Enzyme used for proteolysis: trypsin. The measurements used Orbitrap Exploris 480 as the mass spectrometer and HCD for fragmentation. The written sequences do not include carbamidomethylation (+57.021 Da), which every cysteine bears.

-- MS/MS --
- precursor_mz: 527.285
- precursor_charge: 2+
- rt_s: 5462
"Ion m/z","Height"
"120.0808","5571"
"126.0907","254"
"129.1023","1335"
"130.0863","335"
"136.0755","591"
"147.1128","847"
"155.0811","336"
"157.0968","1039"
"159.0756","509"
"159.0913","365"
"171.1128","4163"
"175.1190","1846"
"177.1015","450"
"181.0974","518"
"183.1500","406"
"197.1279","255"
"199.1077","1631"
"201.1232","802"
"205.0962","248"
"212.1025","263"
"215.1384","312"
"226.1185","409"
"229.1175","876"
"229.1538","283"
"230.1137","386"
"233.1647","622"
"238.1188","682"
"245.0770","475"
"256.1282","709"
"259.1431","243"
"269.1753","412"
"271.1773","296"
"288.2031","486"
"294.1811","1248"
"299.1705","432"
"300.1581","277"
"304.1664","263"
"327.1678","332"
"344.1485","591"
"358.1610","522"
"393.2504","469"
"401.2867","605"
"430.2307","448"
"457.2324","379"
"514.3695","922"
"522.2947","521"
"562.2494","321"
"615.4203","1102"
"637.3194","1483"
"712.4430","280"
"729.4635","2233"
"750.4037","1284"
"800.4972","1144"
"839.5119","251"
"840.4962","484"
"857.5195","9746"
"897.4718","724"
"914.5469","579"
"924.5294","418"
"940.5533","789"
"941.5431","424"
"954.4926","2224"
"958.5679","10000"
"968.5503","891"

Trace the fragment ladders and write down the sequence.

With a charge of 2+, the precursor at m/z 527.285 amounts to 1052.555 Da as a neutral molecule.

y-ion series, C-terminus onward, starting at 19.018 (water plus a proton):
y1 147.1128: +128.0950 = K
y2 294.1811: +147.0683 = F
y3 393.2504: +99.0693 = V
y5 637.3194: +244.0690 = possibly D + E, or M(+15.99) + P
y6 750.4037: +113.0843 = L/I
y7 897.4718: +147.0681 = F
y8 954.4926: +57.0208 = G
Delta mass, final y ion to intact peptide (MH+): 99.07 = V

The b-ion series, read from the N-terminus, with a start of 1.007 (one proton):
b(n) 157.0968: +156.0895 = possibly R, or G + V
b(n) 304.1664: +147.0696 = F

Combined: VGFL[244.0690]VFK. These steps give only the mass of each gap. Read L as L or I.

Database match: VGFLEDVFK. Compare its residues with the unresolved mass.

- ED: calculated 244.070, observed 244.0690
Its calculated mass is 1052.554 Da, and the precursor gives 1052.555.

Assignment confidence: near certain, 98%
Explained peaks: F immonium at 120.08 | y8+ at 954.49 | y5+ at 637.32 | a2+ at 129.10 | y6+ at 750.40 | y2+ at 294.18 | b2+ at 157.10 | y1+ at 147.11 | y7+ at 897.47 | internal LED at 358.16 | y3+ at 393.25 | internal LEDV at 457.23 | y1-NH3+ at 130.09 | b3+ at 304.17